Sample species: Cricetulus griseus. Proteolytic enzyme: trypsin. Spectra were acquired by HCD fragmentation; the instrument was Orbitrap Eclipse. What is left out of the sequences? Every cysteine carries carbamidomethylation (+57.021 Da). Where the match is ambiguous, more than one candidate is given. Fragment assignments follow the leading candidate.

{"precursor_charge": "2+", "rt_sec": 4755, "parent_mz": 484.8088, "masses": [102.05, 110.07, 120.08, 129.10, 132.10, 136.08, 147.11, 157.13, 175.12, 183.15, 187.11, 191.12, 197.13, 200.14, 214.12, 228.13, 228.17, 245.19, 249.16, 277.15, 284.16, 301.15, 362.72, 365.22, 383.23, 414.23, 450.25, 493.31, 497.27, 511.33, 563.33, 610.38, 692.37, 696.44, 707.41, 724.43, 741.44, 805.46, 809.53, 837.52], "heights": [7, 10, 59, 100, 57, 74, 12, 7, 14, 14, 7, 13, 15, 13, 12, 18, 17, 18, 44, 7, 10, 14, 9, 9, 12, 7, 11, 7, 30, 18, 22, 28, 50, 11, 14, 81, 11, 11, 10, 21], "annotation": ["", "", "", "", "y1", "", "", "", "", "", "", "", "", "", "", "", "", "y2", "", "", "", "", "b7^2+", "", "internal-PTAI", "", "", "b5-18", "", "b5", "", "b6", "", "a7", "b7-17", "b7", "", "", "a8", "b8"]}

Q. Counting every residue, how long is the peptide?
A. 9 residues in total.

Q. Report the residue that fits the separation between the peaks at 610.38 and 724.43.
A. A residue mass of 114.04, that of asparagine (N), matches the observed gap of 114.05.

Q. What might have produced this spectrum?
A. KPTAIVNII, almost certain, 98%